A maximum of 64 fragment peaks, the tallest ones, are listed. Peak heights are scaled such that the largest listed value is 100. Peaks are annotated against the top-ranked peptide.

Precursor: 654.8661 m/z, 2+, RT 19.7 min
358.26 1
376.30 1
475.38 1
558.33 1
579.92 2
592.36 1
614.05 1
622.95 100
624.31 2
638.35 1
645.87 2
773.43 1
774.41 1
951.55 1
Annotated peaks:
- y1 +K[TMT6plex], 376.30
- y2 +V, 475.38
Top hit: [TMT6plex]-QAEM[Oxidation]EVK[TMT6plex]
Confidence in the match: 0.90
Molecular formula: C50[13C]8H99N11[15N]2O18S
Explained intensity: 2%
Backbone bonds with an ion: 2 of 6
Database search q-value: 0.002
Organism: Homo sapiens
Neutral mass: 1307.718 Da
Residues whose order the peaks leave open: Q1-E5

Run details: Taxon: Homo sapiens. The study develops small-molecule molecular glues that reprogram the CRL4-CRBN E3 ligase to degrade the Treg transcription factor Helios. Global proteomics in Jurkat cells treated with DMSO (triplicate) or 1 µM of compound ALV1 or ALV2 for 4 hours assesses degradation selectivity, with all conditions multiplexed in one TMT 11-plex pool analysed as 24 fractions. Proteolytic enzyme: trypsin. Run on Orbitrap Fusion Lumos, fragmented with CID. The fragment scans are low resolution (about ±0.5 m/z).